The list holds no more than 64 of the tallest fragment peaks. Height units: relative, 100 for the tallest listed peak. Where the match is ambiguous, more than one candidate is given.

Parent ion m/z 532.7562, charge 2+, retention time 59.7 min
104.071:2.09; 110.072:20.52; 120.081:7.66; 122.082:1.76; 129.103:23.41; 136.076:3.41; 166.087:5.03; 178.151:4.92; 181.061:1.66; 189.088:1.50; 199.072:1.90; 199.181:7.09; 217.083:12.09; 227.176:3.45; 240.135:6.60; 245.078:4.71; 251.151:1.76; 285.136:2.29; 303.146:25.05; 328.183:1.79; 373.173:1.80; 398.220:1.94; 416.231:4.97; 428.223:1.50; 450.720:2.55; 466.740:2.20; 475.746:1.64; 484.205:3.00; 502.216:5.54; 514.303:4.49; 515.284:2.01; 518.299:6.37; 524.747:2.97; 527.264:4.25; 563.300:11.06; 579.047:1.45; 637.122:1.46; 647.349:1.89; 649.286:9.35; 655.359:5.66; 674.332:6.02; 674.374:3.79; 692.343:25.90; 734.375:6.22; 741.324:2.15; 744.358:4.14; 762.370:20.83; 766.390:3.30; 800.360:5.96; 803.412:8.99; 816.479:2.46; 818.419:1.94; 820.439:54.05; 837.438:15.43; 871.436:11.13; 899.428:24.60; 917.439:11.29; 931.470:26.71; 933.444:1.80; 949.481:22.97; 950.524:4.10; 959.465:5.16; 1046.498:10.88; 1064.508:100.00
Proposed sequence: DEKEFIHF (0.99)
Mods: none; Backbone bonds with an ion: 7 of 7; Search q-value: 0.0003; Precursor neutral mass: 1063.498 Da
Explained peaks:
H immonium: 110.072
F immonium: 120.081
y1: 166.087
a2: 217.083
b2: 245.078
int. IH: 251.151
y2-H2O: 285.136
y2: 303.146
b3: 373.173
y3-H2O: 398.220
y3: 416.231
b4-H2O: 484.205
b4: 502.216
int. KEFI: 518.299
int. EFIH: 527.264
y4: 563.300
b5: 649.286
y5-H2O: 674.332
y5: 692.343
a6: 734.375
b6-H2O: 744.358
b6: 762.370
y6-NH3: 803.412
y6: 820.439
a7: 871.436
b7: 899.428
y7-H2O: 931.470
y7: 949.481
p: 1064.508

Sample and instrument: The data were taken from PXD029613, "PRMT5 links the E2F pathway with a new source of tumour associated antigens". The sample originates from Homo sapiens. Experimental condition: strain: HCT116; material: colon cancer cells. Was there a digestion step? No, the peptides were measured without protease treatment. Instrument: Orbitrap Fusion Lumos.